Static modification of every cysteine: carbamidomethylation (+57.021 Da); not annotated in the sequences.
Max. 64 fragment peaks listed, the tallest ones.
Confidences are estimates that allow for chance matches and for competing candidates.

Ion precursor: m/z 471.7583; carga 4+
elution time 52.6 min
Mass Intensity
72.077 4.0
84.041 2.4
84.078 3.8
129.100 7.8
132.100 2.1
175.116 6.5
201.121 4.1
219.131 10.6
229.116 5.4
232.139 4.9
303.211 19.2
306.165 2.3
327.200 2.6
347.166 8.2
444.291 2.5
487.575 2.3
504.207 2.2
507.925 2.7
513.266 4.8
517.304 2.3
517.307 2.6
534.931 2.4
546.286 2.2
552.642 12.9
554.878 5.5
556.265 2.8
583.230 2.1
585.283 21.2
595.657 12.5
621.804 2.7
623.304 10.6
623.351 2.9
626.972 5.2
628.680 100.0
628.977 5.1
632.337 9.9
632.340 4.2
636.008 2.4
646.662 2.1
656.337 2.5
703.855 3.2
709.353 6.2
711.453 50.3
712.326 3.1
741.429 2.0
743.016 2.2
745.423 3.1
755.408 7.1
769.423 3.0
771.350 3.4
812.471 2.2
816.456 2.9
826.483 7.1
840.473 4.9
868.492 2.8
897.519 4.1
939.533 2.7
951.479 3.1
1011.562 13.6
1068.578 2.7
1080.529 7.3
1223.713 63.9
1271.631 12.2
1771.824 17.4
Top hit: VEVRPSSLAEAIDVDKR
Est. probability: 99%
Modified residues: none
Formula: C80H138N24O28
Monoisotopic mass: 1883.0112 Da
Precursor error: -3.8 ppm
Intensity explained: 36%
From protein: Amino acid-binding ACT domain protein (CPM_0303, A0A1N5SS79)
Observed mass: 1883.004 Da
Ions assigned: 175.116 is y_1+; 201.121 is a_2+; 229.116 is b_2+; 303.211 is y_2+; 517.307 is y_4+; 552.642 is y_15+++; 595.657 is y_16+++; 628.680 is precursor+++; 632.337 is y_5+; 745.423 is y_6+; 755.408 is b_7+; 816.456 is y_7+; 868.492 is b_8+; 939.533 is b_9+; 1068.578 is b_10+

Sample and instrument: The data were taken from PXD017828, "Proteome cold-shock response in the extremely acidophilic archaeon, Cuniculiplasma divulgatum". In terms of species, the sample is from Cuniculiplasma divulgatum. Sample details: strain: S5 (JCM 30642T); material: cells; medium: modified DSMZ medium 88. Proteins were subjected to digestion with trypsin.